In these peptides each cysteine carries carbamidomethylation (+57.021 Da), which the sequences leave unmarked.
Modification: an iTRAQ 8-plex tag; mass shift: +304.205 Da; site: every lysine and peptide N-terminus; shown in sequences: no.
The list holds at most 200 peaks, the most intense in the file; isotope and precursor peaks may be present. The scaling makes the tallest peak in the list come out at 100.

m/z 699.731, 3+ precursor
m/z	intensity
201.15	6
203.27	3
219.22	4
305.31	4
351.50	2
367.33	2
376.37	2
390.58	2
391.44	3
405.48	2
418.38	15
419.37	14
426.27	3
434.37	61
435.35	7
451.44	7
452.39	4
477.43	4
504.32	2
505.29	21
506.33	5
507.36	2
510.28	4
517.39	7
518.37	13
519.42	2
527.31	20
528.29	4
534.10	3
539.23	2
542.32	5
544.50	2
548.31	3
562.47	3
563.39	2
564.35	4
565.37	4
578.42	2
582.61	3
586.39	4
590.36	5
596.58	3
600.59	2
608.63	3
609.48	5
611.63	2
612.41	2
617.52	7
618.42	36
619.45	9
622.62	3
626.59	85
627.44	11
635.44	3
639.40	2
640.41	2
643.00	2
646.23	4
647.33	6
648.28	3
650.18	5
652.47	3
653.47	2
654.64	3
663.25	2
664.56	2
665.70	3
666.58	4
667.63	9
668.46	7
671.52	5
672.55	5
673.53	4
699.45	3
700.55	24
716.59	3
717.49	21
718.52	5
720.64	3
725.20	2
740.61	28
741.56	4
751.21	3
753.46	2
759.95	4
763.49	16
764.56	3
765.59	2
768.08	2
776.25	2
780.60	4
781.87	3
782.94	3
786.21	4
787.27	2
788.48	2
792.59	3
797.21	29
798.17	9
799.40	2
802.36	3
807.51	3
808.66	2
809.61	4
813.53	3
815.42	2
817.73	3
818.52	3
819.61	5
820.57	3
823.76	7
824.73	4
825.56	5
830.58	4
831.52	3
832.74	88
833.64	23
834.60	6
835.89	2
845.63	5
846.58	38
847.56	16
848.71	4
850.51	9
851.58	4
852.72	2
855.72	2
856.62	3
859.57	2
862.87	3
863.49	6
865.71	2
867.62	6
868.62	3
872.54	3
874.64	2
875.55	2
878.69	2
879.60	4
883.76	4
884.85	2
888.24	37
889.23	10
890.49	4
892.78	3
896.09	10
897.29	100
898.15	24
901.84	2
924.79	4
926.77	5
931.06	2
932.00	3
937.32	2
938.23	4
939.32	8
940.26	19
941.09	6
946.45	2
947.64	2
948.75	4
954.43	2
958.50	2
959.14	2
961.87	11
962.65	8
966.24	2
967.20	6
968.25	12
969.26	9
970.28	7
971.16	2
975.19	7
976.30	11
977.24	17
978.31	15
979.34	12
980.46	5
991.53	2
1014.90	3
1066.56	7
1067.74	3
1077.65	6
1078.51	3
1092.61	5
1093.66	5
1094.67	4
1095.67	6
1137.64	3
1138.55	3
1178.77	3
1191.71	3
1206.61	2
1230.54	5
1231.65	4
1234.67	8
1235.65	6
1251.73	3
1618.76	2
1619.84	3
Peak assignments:
418.38 y12+++
434.37 b1 or y8++
505.29 b2
506.33 b2 isotope
527.31 y5
528.29 y5 isotope
618.42 b3
619.45 b3 isotope
626.59 y12++
717.49 b4
718.52 b4 isotope
740.61 y14++
763.49 y7-NH3
764.56 y7-NH3 isotope
780.60 y7
797.21 y15++
832.74 y16++
846.58 b5
847.56 b5 isotope
850.51 y8-NH3
851.58 y8-NH3 isotope
867.62 y8
868.62 y8 isotope
961.87 b16++
1251.73 y12
ID: EALVEPASESPRPALAR
How sure: 90%
Chemical formula: C84[13C]7H153N26[15N]O29
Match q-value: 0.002
From protein: Na(+)/H(+) exchange regulatory cofactor NHE-RF1 (Nherf1, Q9JJ19)
Protein positions: 268-284
Measured neutral mass: 2096.171 Da
Stretches of unproven order: P6-E9, P11-R12, P13-A16

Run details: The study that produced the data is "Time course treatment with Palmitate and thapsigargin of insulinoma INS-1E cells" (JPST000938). The sample derives from Rattus rattus. Sample details: material: INS-1E insulinoma cells; strain: INS-1E. The enzyme used for digestion was trypsin. Tandem mass spectra were obtained on LTQ Orbitrap Velos by means of CID fragmentation. Fragment tolerance: 0.5 m/z.